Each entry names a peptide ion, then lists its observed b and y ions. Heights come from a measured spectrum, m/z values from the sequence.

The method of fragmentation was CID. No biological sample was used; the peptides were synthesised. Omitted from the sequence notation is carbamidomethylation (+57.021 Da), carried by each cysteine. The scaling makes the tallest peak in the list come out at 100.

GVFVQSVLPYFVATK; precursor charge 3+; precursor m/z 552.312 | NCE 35
304.166:5 b3+
403.234:5 b4+
413.229:59 y7++
469.771:21 y8++
519.305:1 y9++
531.293:5 b5+
562.821:3 y10++
565.334:2 y5+
618.325:11 b6+
626.850:11 y11++
676.385:16 y12++
717.393:26 b7+
728.398:3 y6+
749.919:100 y13++
825.451:61 y7+
830.477:16 b8+
938.535:16 y8+

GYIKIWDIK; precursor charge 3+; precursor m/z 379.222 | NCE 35
221.092:13 b2+
260.197:15 y2+
334.176:2 b3+
401.745:6 y6++
438.734:6 b7++
458.287:100 y7++
674.387:2 y5+

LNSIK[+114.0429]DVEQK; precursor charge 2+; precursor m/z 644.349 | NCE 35
228.134:21 b2+
275.171:15 y2+
309.658:1 y5++
315.166:17 b3+
393.211:2 b6++
404.214:28 y3+
428.250:9 b4+
430.727:11 y6++
442.745:12 b7++
487.269:14 y7++
503.282:35 y4+
507.267:3 b8++
530.785:94 y8++
571.296:9 b9++
587.807:79 y9++
618.309:85 y5+
670.388:32 b5+
785.415:24 b6+
860.447:100 y6+
884.484:33 b7+
973.531:24 y7+
1013.526:29 b8+
1060.563:64 y8+
1141.585:24 b9+
1174.606:2 y9+